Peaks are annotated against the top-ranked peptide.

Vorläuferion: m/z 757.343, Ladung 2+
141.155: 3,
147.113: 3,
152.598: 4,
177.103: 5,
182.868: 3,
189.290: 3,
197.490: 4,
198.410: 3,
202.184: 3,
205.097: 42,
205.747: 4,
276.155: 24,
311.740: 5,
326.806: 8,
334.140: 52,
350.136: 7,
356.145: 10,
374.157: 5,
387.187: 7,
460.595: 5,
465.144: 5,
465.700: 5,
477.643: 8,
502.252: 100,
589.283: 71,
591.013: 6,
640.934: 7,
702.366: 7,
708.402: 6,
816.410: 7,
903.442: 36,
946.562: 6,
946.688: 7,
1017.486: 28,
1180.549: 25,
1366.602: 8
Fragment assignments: 147.113 [y1] | 276.155 [y2] | 502.252 [y4] | 589.283 [y5] | 702.366 [y6] | 816.410 [y7] | 903.442 [y8] | 1017.486 [y9] | 1180.549 [y10] | 1366.602 [y12] | 205.097 [b2] | 334.140 [b3] | 387.187 [y3-H2O] | 177.103 [a2] | 350.136 [int. GEY] | 356.145 [int. PEE]
Call: FGEYNSNISPEEK 99%
Modifications: none
Calculated mass: 1512.6733 Da
Matched intensity: 81%
Bond coverage: 11 of 12
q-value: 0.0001
From protein: Nucleolar protein 14 (Nop14, Q8R3N1)
Taxon: Mus musculus
Stretches of unproven order: P10-E11

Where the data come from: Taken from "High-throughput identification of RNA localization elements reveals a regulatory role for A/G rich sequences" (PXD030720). Organism(s): Mus musculus. Peptides were generated by digestion with trypsin. Run on Q Exactive HF. Multiply charged fragments may be listed at their singly charged m/z, since the data were charge-deconvoluted.